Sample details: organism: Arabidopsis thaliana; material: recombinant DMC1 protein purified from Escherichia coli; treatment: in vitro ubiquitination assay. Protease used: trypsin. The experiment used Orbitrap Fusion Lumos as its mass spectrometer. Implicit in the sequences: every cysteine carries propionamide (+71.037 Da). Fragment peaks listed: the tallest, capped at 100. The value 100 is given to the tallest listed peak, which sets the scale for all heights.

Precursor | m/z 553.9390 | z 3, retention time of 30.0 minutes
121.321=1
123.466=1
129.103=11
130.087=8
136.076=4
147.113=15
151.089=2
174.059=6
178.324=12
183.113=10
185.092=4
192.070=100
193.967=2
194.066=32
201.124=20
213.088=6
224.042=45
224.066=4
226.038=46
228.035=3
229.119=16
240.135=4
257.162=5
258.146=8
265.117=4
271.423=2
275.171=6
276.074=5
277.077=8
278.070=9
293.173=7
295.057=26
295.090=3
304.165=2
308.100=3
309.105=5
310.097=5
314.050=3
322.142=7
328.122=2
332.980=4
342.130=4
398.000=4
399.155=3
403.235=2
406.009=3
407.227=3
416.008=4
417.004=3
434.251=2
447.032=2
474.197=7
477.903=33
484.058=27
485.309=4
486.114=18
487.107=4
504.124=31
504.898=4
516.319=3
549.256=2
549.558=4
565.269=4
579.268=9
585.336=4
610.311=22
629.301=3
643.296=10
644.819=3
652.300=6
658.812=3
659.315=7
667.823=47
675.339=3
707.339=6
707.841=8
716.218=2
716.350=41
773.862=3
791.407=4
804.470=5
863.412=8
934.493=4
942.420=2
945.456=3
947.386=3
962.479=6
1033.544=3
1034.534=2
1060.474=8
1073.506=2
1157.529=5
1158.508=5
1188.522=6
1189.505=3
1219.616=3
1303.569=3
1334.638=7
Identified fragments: y1-H2O 129.103 | y1-NH3 130.087 | imm Y 136.076 | y1 147.113 | a2 201.124 | b2 229.119 | y2-H2O 257.162 | y2-NH3 258.146 | y2 275.171 | PN[+0.9840]GE internal 399.155 | y12+++ 477.903 | y4 485.309 | y10++ 610.311 | y11-H2O++ 658.812 | y11-NH3++ 659.315 | y11++ 667.823 | y12-H2O++ 707.339 | y12-NH3++ 707.841 | y12++ 716.350 | y13++ 773.862 | y6 804.470 | y8 1033.544 | y10 1219.616 | y11 1334.638
Candidates, best first:
1. IDPN[+0.9840]GENDRYPLQK, 99%
Modified residues: deamidation on N4 | Formula: C71H110N20O26 | Matched intensity: 32% | Bond coverage: 9 of 13 | Measured neutral mass: 1658.795 Da